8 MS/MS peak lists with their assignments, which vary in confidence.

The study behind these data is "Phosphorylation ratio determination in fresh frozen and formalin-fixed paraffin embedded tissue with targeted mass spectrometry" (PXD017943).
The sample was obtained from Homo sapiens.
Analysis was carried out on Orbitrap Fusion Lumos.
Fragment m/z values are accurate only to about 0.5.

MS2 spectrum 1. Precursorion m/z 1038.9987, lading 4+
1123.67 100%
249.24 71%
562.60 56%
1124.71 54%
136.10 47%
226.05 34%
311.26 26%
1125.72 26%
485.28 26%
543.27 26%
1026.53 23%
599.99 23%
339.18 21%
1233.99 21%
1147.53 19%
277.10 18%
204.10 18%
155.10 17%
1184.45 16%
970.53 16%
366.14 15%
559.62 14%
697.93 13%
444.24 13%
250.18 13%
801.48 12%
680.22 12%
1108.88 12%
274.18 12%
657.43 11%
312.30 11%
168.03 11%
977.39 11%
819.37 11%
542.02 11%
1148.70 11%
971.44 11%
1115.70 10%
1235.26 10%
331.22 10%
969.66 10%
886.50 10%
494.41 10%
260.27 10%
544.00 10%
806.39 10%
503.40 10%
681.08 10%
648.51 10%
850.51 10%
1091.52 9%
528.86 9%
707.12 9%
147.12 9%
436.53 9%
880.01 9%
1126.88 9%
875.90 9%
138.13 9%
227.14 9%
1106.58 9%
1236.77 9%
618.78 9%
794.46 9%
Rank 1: YLPGAITS[Phospho]PDEHILTPDSSFSKS[Phospho]PESLPGPALEDIAIK
Match confidence: 0.25
Other candidates: YLPGAITSPDEHILT[Phospho]PDSSFSKS[Phospho]PESLPGPALEDIAIK 0.10; YLPGAITS[Phospho]PDEHILTPDSSFS[Phospho]KSPESLPGPALEDIAIK 0.05; YLPGAIT[Phospho]SPDEHILTPDSSFSKS[Phospho]PESLPGPALEDIAIK 0.05
Peak annotations (first sequence):
136.10  imm(Y)
147.12  y1
249.24  a2
260.27  y2
277.10  b2
331.22  y3
444.24  y4
562.60  y11++
618.78  y12++
794.46  b14++
801.48  y7
969.66  y9
1026.53  y10
1123.67  y11
1124.71  y11 iso1
1236.77  y12

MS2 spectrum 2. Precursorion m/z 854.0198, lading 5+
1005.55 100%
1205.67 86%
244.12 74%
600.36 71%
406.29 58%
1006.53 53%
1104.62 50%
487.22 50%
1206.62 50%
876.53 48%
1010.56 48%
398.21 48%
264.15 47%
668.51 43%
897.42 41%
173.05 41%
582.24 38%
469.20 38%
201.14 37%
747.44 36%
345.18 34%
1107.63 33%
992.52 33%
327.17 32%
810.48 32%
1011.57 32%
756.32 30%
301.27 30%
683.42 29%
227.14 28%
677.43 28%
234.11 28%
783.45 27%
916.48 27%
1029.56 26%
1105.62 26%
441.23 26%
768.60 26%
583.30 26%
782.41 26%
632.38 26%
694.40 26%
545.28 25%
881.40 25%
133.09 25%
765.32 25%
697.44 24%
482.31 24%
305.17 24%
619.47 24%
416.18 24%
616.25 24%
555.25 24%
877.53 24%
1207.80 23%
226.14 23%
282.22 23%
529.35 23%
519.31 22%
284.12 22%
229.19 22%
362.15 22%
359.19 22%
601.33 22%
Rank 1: none found

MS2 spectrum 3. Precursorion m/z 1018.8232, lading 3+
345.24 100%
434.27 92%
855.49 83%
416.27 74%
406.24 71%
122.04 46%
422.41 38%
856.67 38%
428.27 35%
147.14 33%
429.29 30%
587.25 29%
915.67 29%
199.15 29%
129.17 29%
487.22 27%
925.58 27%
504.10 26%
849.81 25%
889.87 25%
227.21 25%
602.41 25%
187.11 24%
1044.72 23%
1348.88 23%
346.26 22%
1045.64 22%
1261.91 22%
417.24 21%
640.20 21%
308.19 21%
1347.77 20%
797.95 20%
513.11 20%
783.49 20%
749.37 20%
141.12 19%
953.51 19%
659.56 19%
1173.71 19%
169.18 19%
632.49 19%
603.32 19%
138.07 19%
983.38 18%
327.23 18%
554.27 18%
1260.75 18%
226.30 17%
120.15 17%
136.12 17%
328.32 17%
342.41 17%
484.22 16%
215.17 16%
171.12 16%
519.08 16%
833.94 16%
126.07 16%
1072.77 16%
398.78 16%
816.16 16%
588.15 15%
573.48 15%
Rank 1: not identified

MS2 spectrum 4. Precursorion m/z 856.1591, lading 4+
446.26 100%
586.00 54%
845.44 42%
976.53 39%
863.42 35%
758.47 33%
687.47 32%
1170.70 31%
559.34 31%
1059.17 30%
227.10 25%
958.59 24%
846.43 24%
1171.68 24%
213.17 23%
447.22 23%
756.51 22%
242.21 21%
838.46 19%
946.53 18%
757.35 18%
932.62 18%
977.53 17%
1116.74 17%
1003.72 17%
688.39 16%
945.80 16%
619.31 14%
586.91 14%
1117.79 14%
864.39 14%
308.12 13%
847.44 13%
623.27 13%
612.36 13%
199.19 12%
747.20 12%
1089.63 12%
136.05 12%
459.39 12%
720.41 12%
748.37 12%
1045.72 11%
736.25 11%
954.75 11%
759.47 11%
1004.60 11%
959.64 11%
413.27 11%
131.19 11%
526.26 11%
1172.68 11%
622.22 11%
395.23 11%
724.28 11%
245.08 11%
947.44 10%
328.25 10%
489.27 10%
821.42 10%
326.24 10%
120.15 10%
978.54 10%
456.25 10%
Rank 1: LQYDVEDIITPEPETS[Phospho]PPFPDLSAQLPSSR
Match confidence: 0.85
Other candidates: LQYDVEDIITPEPET[Phospho]SPPFPDLSAQLPSSR 0.10
Peak annotations (first sequence):
120.15  imm(F)
136.05  imm(Y)
242.21  b2
446.26  y4
447.22  y4 iso1
559.34  y5
586.00  y11++
619.31  b5
687.47  y6
688.39  y6 iso1
720.41  a6
756.51  y14++
758.47  y7
759.47  y7 iso1
845.44  y8
863.42  b7
864.39  b7 iso1
954.75  y18-H3PO4++ or y17++
958.59  y9
959.64  y9 iso1
976.53  b8
977.53  b8 iso1
1003.72  y18++
1059.17  y19-H2O++
1089.63  b9
1116.74  y20++
1170.70  y11
1171.68  y11 iso1

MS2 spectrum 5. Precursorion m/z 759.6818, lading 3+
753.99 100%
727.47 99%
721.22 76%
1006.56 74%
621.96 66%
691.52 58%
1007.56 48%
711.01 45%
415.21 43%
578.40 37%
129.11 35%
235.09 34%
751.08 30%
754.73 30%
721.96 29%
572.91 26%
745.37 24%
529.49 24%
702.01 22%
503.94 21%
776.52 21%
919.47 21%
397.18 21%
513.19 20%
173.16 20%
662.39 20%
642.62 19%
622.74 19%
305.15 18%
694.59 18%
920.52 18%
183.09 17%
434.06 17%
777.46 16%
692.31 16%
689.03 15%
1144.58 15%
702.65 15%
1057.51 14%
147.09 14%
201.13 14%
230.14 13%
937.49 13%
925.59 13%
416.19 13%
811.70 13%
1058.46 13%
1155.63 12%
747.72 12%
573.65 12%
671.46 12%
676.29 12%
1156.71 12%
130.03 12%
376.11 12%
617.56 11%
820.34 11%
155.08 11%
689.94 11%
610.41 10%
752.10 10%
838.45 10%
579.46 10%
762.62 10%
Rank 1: EAETKS[Phospho]PLVSPSKS[Phospho]LEEGTK
Match confidence: 0.65
Other candidates: EAET[Phospho]KSPLVSPSKS[Phospho]LEEGTK 0.25; EAETKS[Phospho]PLVSPS[Phospho]KSLEEGTK 0.05
Peak annotations (first sequence):
129.11  y1-H2O
147.09  y1
173.16  a2
183.09  b2-H2O
201.13  b2
230.14  y2-H2O
305.15  y3
415.21  y11+++
434.06  y4
578.40  y10++
610.41  b11++
621.96  y11++
671.46  y12++
676.29  y6
711.01  b19+++ or y19-H2O+++
727.47  parent-H3PO4+++
745.37  y7-H3PO4
753.99  parent-H2O+++
776.52  y14++
838.45  b8-H3PO4
919.47  b8-NH3
925.59  y17-H3PO4++
937.49  b9-H3PO4
1006.56  b18-H2O++
1144.58  y11-H3PO4
1155.63  y10

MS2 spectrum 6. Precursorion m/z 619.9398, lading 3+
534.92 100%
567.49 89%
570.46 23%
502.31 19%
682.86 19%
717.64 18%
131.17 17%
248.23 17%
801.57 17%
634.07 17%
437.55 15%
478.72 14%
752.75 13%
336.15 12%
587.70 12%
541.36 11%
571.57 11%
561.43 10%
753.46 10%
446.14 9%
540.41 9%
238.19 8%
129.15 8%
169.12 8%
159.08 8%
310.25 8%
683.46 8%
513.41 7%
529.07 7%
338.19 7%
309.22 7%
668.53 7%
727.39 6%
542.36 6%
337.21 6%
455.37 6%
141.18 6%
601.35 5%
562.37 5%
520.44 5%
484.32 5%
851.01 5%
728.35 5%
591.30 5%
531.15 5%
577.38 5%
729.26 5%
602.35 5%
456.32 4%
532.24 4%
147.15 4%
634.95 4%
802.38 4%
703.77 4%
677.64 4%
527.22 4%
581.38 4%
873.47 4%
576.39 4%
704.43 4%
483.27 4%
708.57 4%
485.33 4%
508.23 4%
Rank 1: SAPAS[Phospho]PVQS[Phospho]PAKEAETK
Match confidence: 0.95
Peak annotations:
129.15  y1-H2O
131.17  a2
147.15  y1
159.08  b2
238.19  b3-H2O
248.23  y2
309.22  b4-H2O
437.55  y8++
534.92  y14+++ or y15-H3PO4+++
567.49  y15+++
587.70  parent-H3PO4+++
591.30  b6
634.07  y12-H3PO4++ or y11++
682.86  y12++
717.64  y13-H3PO4++
801.57  y15-H3PO4++ or y14++
873.47  y8

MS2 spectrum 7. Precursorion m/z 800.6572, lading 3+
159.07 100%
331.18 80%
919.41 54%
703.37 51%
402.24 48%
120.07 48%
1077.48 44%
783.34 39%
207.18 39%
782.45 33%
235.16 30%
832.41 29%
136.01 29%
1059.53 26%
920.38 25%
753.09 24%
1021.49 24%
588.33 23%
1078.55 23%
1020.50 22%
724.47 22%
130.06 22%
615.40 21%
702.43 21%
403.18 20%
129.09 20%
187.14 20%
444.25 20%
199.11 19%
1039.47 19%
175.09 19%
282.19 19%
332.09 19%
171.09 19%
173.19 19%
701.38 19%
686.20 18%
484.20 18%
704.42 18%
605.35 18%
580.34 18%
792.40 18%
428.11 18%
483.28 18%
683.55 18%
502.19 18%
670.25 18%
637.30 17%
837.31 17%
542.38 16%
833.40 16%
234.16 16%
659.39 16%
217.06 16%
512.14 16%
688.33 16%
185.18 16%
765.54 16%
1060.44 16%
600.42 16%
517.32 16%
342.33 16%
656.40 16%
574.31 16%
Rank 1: SFFT[Phospho]DGSLDSWGTSEDADAPSK
Match confidence: 0.40
Other candidates: SFFTDGS[Phospho]LDSWGTSEDADAPSK 0.30; S[Phospho]FFTDGSLDSWGTSEDADAPSK 0.20; SFFTDGSLDS[Phospho]WGTSEDADAPSK 0.05
Peak annotations (first sequence):
120.07  imm(F)
129.09  y1-H2O
130.06  y1-NH3
159.07  imm(W)
207.18  a2
217.06  b2-H2O or y2-NH3
234.16  y2
235.16  b2
331.18  y3
402.24  y4
517.32  y5
580.34  b5-H3PO4
588.33  y6
637.30  b6-H3PO4
703.37  y7
704.42  y7 iso1
832.41  y8
837.31  b8-H3PO4
919.41  y9
920.38  y9 iso1
1020.50  y10
1039.47  b10-H3PO4
1059.53  y11-H2O
1060.44  y11-H2O iso1
1077.48  y11

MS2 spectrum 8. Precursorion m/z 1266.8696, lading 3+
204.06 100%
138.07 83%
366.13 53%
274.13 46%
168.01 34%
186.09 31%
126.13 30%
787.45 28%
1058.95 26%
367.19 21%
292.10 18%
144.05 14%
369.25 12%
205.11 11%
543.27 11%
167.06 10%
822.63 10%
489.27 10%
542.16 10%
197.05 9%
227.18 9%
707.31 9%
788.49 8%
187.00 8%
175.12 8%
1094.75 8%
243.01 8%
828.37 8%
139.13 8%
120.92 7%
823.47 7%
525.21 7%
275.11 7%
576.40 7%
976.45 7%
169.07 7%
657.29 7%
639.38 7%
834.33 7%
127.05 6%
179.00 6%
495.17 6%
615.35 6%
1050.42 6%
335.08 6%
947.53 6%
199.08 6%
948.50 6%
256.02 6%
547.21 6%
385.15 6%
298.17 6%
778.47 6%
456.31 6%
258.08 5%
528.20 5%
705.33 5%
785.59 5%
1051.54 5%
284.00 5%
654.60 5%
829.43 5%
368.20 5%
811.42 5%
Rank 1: none found